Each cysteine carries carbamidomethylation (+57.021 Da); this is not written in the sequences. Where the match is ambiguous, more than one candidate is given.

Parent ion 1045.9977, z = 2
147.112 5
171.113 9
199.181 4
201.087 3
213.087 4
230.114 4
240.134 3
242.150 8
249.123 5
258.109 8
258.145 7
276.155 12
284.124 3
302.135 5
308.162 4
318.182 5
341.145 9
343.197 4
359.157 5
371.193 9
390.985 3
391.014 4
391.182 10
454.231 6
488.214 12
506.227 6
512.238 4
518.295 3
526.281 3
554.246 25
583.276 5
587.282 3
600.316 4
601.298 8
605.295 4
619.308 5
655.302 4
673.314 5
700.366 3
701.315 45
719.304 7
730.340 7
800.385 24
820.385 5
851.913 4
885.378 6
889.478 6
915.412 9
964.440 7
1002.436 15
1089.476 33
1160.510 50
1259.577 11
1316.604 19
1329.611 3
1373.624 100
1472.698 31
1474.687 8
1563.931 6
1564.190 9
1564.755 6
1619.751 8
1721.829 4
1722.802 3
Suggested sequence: IGAETFVGGVASSDVFYDEK - 99%
Molecular formula: C94H139N21O33
Monoisotopic mass: 2089.9844 Da
Bonds covered: 18 of 19
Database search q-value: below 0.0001
Source protein: Uridine phosphorylase (deoD, A0A0B7GV64)
Protein positions: 144-163
Neutral mass: 2089.981 Da
Annotated peaks: 147.11 y1 | 276.16 y2 | 391.18 y3 | 554.25 y4 | 701.32 y5 | 800.39 y6 | 915.41 y7 | 1002.44 y8 | 1089.48 y9 | 1160.51 y10 | 1259.58 y11 | 1316.60 y12 | 1373.62 y13 | 1472.70 y14 | 1619.75 y15 | 171.11 b2 | 242.15 b3 | 371.19 b4 | 619.31 b6 | 258.15 y2-H2O | 454.23 b5-H2O | 601.30 b6-H2O | 700.37 b7-H2O | 343.20 a4 | 201.09 internal AE | 249.12 internal TF | 258.11 internal GAE | 284.12 internal AET-H2O | 302.14 internal AET | 359.16 internal GAET

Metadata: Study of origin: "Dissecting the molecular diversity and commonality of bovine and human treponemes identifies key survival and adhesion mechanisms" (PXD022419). Sample conditions: organism: Treponema phagedenis; material: cell pellet. The proteins were cleaved with trypsin. The data come from Q Exactive.